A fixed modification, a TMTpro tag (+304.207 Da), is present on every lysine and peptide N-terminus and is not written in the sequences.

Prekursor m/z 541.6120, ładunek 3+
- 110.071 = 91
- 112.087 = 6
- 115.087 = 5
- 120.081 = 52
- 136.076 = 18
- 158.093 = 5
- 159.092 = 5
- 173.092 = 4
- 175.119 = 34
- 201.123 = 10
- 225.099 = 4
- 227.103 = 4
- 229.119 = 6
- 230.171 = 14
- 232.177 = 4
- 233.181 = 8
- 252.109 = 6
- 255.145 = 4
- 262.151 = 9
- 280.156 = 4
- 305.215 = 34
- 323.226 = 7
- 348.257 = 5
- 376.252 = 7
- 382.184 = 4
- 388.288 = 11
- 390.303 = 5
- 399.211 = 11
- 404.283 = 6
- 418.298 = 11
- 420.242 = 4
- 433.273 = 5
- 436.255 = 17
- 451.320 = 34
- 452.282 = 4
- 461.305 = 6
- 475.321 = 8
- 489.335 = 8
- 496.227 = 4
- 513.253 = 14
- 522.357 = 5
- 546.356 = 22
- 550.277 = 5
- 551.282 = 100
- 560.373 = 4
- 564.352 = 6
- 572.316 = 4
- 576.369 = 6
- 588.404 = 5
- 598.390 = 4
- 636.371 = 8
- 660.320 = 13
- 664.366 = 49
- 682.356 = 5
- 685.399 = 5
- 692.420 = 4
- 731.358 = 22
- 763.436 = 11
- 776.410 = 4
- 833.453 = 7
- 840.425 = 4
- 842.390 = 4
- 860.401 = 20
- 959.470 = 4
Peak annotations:
y1 +R 175.119
y2 +S 262.151
y3 +H 399.211
y4 +N 513.253
y5 +F 660.320
y6 +A 731.358
y7 +E 860.401
y8 +V 959.470
b1 +M 436.255
b2 +D 551.282
b3 +L 664.366
b4 +V 763.436
y1-NH3 158.093
y3-NH3 382.184
y4-NH3 496.227
y7-H2O 842.390
a3 636.371
int DL-CO 201.123
int HS 225.099
int DL 229.119
int NH 252.109
immonium H 110.071
immonium R-NH3 112.087
immonium F 120.081
intact tag 305.215
Interpretation: MDLVEAFNHSR
Probability correct: 99%
Modifications: only the fixed ones; Calculated monoisotopic mass: 1621.8207 Da; Precursor error: -4.0 ppm; Matched intensity: 66%; Protein match: Transcription termination factor 2 (TTF2, Q9UNY4); Protein positions: 1049-1059; Protein's organism: Homo sapiens; Measured neutral mass: 1621.814 Da

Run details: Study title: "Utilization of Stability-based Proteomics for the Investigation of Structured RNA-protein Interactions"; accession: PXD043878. The biological material was derived from Homo sapiens. Conditions of this sample: strain: LNCaP; material: nuclear lysate. The digesting enzyme was trypsin. Instrument: Orbitrap Exploris 480 (fragmentation by HCD).